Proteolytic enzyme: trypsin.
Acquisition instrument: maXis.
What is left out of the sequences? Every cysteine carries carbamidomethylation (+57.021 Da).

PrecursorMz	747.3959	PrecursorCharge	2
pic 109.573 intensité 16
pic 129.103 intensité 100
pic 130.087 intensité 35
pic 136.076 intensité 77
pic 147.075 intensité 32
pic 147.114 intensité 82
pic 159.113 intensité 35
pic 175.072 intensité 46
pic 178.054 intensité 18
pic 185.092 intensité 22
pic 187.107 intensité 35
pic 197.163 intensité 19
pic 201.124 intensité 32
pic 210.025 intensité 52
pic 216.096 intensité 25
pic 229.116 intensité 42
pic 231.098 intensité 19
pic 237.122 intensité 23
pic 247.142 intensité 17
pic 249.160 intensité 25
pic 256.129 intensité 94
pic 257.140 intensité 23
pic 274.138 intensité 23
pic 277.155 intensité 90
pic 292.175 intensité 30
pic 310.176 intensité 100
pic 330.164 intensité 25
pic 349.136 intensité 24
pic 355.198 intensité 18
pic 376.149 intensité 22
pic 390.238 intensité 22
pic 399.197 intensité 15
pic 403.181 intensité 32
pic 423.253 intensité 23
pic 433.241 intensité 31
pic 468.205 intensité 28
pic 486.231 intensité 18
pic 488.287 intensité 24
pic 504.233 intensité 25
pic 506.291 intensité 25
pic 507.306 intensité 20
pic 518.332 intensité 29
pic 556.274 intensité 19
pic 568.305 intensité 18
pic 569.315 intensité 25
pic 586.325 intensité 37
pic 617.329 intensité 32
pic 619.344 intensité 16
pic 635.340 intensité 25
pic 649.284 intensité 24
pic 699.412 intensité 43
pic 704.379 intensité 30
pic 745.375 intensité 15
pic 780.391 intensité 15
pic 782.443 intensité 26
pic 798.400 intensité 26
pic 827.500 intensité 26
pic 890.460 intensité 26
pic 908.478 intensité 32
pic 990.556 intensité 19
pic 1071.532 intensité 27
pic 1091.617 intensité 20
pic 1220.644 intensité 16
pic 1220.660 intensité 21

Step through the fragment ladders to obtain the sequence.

Charge 2+ and m/z 747.3959 put the neutral mass of the precursor at 1492.777 Da.

y ions, from the C-terminus, starting at water plus a proton (19.018):
y1 147.114: +128.096 = K
y2 310.176: +163.062 = Y
y3 423.253: +113.077 = L/I
y4 586.325: +163.072 = Y
y5 699.412: +113.087 = L/I
y6 827.500: +128.088 = K
y7 990.556: +163.056 = Y
y8 1091.617: +101.061 = T
y9 1220.660: +129.043 = E
MH+ - last y ion: 273.12 = possibly C(+57.02) + L/I, or S + W

Reading from the N-terminal end, the b series starts at a proton (1.007):
b2 175.072: +174.065 = tentatively S + S
b3 274.138: +99.066 = V
b4 403.181: +129.043 = E
b5 504.233: +101.052 = T
b ion 908.478: +404.245 = a gap that this step does not resolve
b ion 1071.532: +163.054 = Y
Step from the last b ion to MH+ less water: 404.24 = a gap that this step does not resolve

These steps get as far as {174.065}VETYKLYLYK, leaving the gaps open. Each L may be isoleucine.

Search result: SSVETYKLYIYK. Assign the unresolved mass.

SS weighs 174.064, for the gap of 174.065.
Total: 1492.781 Da calculated, 1492.777 Da from the precursor.

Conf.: confident, 99%
Peaks accounted for: 147.114 (y1), 310.176 (y2), 423.253 (y3), 586.325 (y4), 699.412 (y5), 827.500 (y6), 990.556 (y7), 1091.617 (y8), 1220.660 (y9), 175.072 (b2), 274.138 (b3), 403.181 (b4), 504.233 (b5), 908.478 (b8), 1071.532 (b9), 129.103 (y1-H2O), 130.087 (y1-NH3), 256.129 (b3-H2O), 649.284 (b6-H2O), 890.460 (b8-H2O), 147.075 (a2), 159.113 (internal SV-CO), 187.107 (internal SV), 231.098 (internal ET), 249.160 (internal LY-CO), 277.155 (internal LY), 330.164 (internal VET), 390.238 (internal LYI), 518.332 (internal KLYI), 136.076 (imm(Y))